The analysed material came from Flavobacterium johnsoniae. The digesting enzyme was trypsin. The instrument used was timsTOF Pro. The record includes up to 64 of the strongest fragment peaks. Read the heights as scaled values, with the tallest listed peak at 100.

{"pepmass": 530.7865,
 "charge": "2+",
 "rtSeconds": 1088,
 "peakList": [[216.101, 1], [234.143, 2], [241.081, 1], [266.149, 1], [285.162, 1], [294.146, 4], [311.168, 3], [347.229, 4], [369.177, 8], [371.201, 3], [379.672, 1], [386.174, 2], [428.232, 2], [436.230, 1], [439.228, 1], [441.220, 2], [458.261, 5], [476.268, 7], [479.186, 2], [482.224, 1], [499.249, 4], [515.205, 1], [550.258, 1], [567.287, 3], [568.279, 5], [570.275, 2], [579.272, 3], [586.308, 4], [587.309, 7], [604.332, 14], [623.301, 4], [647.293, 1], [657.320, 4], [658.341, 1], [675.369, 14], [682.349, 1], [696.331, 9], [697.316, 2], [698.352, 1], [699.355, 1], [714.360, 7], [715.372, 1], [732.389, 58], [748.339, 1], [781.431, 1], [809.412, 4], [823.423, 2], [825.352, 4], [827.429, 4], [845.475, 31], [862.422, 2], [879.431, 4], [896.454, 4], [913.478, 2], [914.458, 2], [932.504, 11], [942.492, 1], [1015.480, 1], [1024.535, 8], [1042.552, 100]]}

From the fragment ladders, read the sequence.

Converting the precursor at m/z 530.7865 (2+) to neutral mass gives 1059.558 Da.

For the y series, read from the C-terminus and start from water plus a proton (19.018):
y2 234.143: +215.125 = a gap consistent with K + S
y3 347.229: +113.086 = L/I
y4 476.268: +129.039 = E
y5 604.332: +128.064 = Q
y6 675.369: +71.037 = A
y7 732.389: +57.020 = G
y8 845.475: +113.086 = L/I
y9 932.504: +87.029 = S
Spacing between the final y ion and MH+: 128.06 = Q

Reading from the N-terminal end, the b series starts at a proton (1.007):
b2 216.101: +215.094 = a gap consistent with N + T, or Q + S
b(n) 827.429: +611.328 = a gap that this step does not resolve
b(n) 914.458: +87.029 = S
Last b -> MH+ - H2O (whole peptide): 128.10 = K

Sequence matched: QSIGAQELSK (theoretical mass 1059.556 Da). Caveat: nothing in these steps tells L from I.

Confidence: confident, 99%
Peak annotations: y2+ = 234.143; y3+ = 347.229; y4+ = 476.268; y5+ = 604.332; y6+ = 675.369; y7+ = 732.389; y8+ = 845.475; y9+ = 932.504; b2+ = 216.101; b8+ = 827.429; b9+ = 914.458; y4-H2O+ = 458.261; y5-NH3+ = 587.309; y6-NH3+ = 658.341; y7-NH3+ = 715.372; b3-H2O+ = 311.168; b4-NH3+ = 369.177; b5-H2O+ = 439.228; b6-H2O+ = 567.287; b6-NH3+ = 568.279; b7-H2O+ = 696.331; b7-NH3+ = 697.316; b8-H2O+ = 809.412; b9-H2O+ = 896.454